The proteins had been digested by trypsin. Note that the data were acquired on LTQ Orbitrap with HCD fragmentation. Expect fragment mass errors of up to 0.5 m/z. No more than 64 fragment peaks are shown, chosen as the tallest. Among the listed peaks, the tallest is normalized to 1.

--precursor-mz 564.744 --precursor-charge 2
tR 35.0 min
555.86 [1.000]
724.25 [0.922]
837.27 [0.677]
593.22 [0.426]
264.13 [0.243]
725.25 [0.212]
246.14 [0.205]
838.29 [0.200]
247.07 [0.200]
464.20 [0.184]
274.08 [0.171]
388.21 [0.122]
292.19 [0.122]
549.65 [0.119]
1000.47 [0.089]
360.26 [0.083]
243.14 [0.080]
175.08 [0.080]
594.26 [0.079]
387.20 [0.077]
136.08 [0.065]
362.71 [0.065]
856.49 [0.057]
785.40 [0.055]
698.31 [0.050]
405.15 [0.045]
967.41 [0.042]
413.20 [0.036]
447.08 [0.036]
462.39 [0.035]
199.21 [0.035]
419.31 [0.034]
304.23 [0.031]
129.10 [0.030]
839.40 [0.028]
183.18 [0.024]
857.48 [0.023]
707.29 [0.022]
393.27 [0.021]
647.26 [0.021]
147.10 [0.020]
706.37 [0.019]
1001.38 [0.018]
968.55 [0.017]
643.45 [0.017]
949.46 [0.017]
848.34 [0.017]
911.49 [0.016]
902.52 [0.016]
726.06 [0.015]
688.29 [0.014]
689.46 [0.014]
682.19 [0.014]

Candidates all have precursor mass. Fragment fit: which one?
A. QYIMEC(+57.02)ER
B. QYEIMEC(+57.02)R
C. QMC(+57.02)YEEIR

A, i.e. QYIMEC(+57.02)ER.

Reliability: 99%
Fragment assignments: 175.08 is y1 +R | 304.23 is y2 +E | 464.20 is y3 +C(+57.02) | 593.22 is y4 +E | 724.25 is y5 +M | 362.71 is y5 2+ | 837.27 is y6 +I | 419.31 is y6 2+ | 1000.47 is y7 +Y | 292.19 is b2 +QY | 405.15 is b3 +I | 447.08 is y3-NH3 | 707.29 is y5-NH3 | 274.08 is b2-H2O | 387.20 is b3-H2O | 388.21 is b3-NH3 | 647.26 is b5-H2O | 264.13 is a2 | 555.86 is precursor-H2O 2+ | 136.08 is imm(Y) | 594.26 is y4 isotope | 725.25 is y5 isotope | 838.29 is y6 isotope | 1001.38 is y7 isotope